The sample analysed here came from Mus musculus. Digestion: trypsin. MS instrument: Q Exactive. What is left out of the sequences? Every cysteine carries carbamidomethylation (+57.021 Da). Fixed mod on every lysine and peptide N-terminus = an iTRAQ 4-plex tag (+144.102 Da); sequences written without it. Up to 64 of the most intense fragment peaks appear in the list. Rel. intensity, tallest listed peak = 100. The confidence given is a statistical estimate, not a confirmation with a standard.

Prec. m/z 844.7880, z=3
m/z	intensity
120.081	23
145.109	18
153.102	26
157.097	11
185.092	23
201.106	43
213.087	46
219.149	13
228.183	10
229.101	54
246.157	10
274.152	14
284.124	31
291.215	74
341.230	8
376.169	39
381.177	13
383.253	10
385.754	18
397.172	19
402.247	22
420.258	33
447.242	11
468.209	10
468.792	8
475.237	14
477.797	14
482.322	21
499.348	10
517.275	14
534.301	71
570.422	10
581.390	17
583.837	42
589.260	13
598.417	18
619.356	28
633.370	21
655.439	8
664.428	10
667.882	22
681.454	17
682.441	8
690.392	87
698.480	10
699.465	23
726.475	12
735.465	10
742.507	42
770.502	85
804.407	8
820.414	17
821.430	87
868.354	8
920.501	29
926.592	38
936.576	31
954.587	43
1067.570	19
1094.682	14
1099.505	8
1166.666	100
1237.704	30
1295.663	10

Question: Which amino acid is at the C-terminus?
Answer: Lysine, i.e. K.

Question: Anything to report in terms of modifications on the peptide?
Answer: Negative.

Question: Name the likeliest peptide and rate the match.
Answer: RVVVTAPSPDAPMFVMGVNEK
Match probability: 0.99

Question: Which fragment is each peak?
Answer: imm(F) = 120.081; intact tag = 145.109; int(GV) = 157.097; int(PS) = 185.092; int(PM-CO) = 201.106; int(PD) = 213.087; int(PM) = 229.101; int(PDA) = 284.124; y1 = 291.215; b5-H2O++ = 341.230; int(PMF) = 376.169; int(PDAP) = 381.177; b2-NH3 = 383.253; b6++ = 385.754; int(PSPD) = 397.172; y2-H2O = 402.247; y2 = 420.258; int(PSPDA) = 468.209; b8-H2O++ = 468.792; int(PMFV) = 475.237; b8++ = 477.797; b3-NH3 = 482.322; b3 = 499.348; y3-NH3 = 517.275; y3 = 534.301; a4 = 570.422; b4-NH3 = 581.390; b10++ = 583.837; b4 = 598.417; b11++ = 619.356; y4 = 633.370; b12++ = 667.882; b5-H2O = 681.454; b5-NH3 = 682.441; y5 = 690.392; b5 = 699.465; a6 = 742.507; b6 = 770.502; y6-NH3 = 804.407; y6 = 821.430; y7 = 920.501; a8 = 926.592; b8-H2O = 936.576; b8 = 954.587; y8 = 1067.570; b10 = 1166.666; b11 = 1237.704; y10 = 1295.663

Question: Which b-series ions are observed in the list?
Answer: b3, b4, b5, b6, b8, b10, b11 and b12.

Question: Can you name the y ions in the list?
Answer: y1, y2, y3, y4, y5, y6, y7, y8 and y10.